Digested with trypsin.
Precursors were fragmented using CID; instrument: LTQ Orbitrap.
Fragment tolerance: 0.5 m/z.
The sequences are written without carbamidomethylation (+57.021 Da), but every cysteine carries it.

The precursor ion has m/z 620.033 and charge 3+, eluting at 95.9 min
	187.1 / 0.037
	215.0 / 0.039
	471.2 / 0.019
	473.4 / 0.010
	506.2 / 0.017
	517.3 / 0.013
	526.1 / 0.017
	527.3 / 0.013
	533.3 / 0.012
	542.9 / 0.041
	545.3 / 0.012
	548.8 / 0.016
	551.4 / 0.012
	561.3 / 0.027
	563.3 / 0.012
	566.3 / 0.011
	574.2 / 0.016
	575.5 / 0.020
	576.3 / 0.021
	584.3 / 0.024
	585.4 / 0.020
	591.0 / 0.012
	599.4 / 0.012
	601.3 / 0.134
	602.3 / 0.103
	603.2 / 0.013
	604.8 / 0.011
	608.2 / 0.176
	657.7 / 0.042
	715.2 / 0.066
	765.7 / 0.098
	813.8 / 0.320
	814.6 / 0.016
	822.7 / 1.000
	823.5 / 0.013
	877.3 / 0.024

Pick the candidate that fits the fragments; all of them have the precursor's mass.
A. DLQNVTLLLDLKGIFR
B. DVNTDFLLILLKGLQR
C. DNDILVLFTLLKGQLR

B.

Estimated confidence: secure, 99%
Peak assignments: a2 = 187.1, b2 = 215.0, y5 = 601.3, y11++ = 657.7, y12++ = 715.2, y13++ = 765.7, y14-H2O++ = 813.8, y14++ = 822.7